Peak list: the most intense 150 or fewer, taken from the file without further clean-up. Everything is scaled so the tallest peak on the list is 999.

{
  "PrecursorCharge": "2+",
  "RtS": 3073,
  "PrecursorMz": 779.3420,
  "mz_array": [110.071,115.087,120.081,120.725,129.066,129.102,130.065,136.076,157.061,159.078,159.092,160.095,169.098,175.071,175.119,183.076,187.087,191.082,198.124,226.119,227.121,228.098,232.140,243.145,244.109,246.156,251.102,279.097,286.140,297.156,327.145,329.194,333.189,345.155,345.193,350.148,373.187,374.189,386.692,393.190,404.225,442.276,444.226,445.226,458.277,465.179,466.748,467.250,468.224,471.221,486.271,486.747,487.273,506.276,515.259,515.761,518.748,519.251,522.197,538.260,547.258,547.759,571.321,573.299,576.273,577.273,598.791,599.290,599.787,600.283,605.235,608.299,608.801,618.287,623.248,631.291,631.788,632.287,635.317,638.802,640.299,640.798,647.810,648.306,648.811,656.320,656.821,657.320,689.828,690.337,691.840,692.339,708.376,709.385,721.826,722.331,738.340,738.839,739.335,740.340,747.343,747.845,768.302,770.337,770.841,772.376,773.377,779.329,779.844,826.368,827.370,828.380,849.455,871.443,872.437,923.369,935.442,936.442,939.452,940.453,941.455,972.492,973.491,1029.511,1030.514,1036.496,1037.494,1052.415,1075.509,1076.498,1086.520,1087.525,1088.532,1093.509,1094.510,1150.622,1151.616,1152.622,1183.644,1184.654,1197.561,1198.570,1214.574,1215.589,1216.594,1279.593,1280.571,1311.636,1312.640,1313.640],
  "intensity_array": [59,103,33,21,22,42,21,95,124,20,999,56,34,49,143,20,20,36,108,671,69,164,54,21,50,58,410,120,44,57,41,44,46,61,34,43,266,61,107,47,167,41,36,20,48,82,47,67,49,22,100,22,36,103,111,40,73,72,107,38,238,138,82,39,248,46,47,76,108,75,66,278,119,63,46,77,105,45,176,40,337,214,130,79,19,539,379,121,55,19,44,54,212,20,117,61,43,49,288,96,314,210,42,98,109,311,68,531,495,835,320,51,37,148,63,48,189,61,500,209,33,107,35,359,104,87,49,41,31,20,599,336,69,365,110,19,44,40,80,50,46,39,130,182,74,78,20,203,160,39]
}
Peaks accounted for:
y(1)+ +R 175.119
y(2)+ +A 246.156
y(3)+ +M[+15.9949] 393.190
y(4)+ +L 506.276
y(5)+ +E 635.317
y(6)+ +H 772.376
y(6)++ 386.692
y(7)+ +Y 935.442
y(7)++ 468.224
y(8)+ +T 1036.496
y(8)++ 518.748
y(9)+ +G 1093.509
y(9)++ 547.258
y(10)+ +W 1279.593
y(10)++ 640.299
y(11)++ +Y 721.826
b(2)+ +DY 279.097
b(3)+ +W 465.179
b(4)+ +G 522.197
b(5)+ +T 623.248
b(7)+ +YH 923.369
b(8)+ +E 1052.415
y(3)-CH4SO+ 329.194
y(4)-CH4SO+ 442.276
y(5)-CH4SO+ 571.321
y(5)-NH3+ 618.287
y(6)-CH4SO+ 708.376
y(7)-CH4SO+ 871.443
y(8)-CH4SO+ 972.492
y(8)-CH4SO++ 486.747
y(9)-CH4SO+ 1029.511
y(9)-H2O+ 1075.509
y(9)-CH4SO++ 515.259
y(9)-H2O++ 538.260
y(10)-CH4SO+ 1215.589
y(10)-CH4SO++ 608.299
y(10)-H2O++ 631.291
y(10)-NH3++ 631.788
y(11)-CH4SO++ 689.828
b(5)-H2O+ 605.235
b(6)-H2O+ 768.302
a(2)+ 251.102
p-CH4SO++ 747.343
p-H2O++ 770.337
int. WGT-H2O 327.145
int. WGT 345.155
imm(H) 110.071
imm(Y) 136.076
imm(W) 159.092
imm(W) iso1 160.095
y(9)-CH4SO++ iso1 515.761
y(8)++ iso1 519.251
y(9)++ iso1 547.759
y(10)-CH4SO++ iso1 608.801
y(10)-NH3++ iso1 632.287
y(10)++ iso1 640.798
y(6)-CH4SO+ iso1 709.385
y(11)++ iso1 722.331
p-CH4SO++ iso1 747.845
p-H2O++ iso1 770.841
y(6)+ iso1 773.377
y(7)+ iso1 936.442
y(8)-CH4SO+ iso1 973.491
y(9)-CH4SO+ iso1 1030.514
y(8)+ iso1 1037.494
y(9)+ iso1 1094.510
y(10)-CH4SO+ iso1 1216.594
Suggested sequence: DYWGTYHELM[+15.9949]AR
Match probability: 0.99
Other possibilities: none
PTMs: oxidation on M10
Calculated monoisotopic mass: 1556.6718 Da
Error: -1.5 ppm
Share of listed intensity explained: 46%
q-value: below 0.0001
Observed mass: 1556.669 Da

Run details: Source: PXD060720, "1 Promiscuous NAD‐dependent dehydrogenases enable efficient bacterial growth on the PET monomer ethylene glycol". Source species: Paracoccus denitrificans SD1. The study asks which enzymes let Paracoccus denitrificans grow on the PET monomer ethylene glycol. Label-free whole-cell proteomics compared cells grown on ethylene glycol with cells grown on glyoxylate, and also profiled laboratory-evolved strains grown on ethylene glycol. Cell pellets lysed in detergent with heat and sonication, reduced (TCEP), alkylated (iodoacetamide), SP3 cleanup and tryptic digest, C18 desalting; nanoLC C18 reversed-phase, Orbitrap, data-independent acquisition. The sample: material: cells. The sample was digested using trypsin. Precursors were fragmented using HCD; instrument: Orbitrap Exploris 480.